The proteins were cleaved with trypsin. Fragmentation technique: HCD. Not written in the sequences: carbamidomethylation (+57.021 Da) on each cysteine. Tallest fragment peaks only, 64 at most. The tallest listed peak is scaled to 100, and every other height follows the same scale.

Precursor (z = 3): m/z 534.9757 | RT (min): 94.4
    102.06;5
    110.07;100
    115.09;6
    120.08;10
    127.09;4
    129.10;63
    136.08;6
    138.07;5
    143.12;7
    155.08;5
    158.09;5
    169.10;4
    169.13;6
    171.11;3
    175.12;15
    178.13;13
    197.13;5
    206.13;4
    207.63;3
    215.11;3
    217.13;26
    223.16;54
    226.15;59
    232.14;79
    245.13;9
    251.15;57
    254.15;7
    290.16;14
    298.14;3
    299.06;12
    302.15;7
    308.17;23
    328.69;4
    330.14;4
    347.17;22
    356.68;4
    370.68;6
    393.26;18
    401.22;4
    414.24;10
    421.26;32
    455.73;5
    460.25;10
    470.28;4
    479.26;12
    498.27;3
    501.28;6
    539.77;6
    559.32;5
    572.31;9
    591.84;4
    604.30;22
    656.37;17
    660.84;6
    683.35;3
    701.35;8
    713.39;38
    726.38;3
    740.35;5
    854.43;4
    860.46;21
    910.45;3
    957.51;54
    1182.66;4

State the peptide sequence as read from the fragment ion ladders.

The precursor, m/z 534.9757 with charge state 3+, has neutral mass 1601.905 Da.

The y ladder begins at 19.018 (water plus a proton) and is read from the C-terminus:
y1 175.12: +156.10 = R
y2 232.14: +57.02 = G
y3 347.17: +115.03 = a gap consistent with D
y4 460.25: +113.08 = L/I
y5 559.32: +99.07 = V
y6 656.37: +97.05 = P
y7 713.39: +57.02 = G
y8 860.46: +147.07 = F
y9 957.51: +97.05 = P
y11 1182.66: +225.15 = a mass that would fit K + P
Delta mass, final y ion to intact peptide (MH+): 420.25 = a gap, not read here

Series: b; read from: N-terminus; start: a proton (1.007):
b2 251.15: +250.14 = a mass that would fit H + L/I
b3 308.17: +57.02 = G
b4 421.26: +113.09 = L/I

These steps get as far as [250.14 Da]GL[225.15 Da]PFGPVL[115.03 Da]GR, leaving the gaps open. I and L are not distinguished.

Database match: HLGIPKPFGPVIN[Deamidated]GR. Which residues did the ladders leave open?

HL accounts for the 250.14 gap (calc. 250.143).
PK accounts for the 225.15 gap (calc. 225.148).
N[Deamidated] accounts for the 115.03 gap (calc. 115.027).
Total: 1601.904 Da calculated, 1601.905 Da from the precursor.

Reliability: 99%
Labelled peaks: y1 at 175.12, y2 at 232.14, y3 at 347.17, y4 at 460.25, y5 at 559.32, y6 at 656.37, y6^2 at 328.69, y7 at 713.39, y8 at 860.46, y9 at 957.51, y9^2 at 479.26, y11 at 1182.66, y11^2 at 591.84, b2 at 251.15, b3 at 308.17, b4 at 421.26, y1-17 at 158.09, y2-17 at 215.11, y3-17 at 330.14, b3-18 at 290.16, a2 at 223.16, a4 at 393.26, internal-GP-28 at 127.09, internal-LG-28 at 143.12, internal-GP at 155.08, internal-PV-28 at 169.13, internal-LG at 171.11, internal-PV at 197.13, internal-PF-28 at 217.13, internal-PK at 226.15, internal-PF at 245.13, internal-GPV at 254.15, internal-PFG at 302.15, internal-FGPV at 401.22, internal-PKPF at 470.28, internal-PFGPV at 498.27, H immonium at 110.07, F immonium at 120.08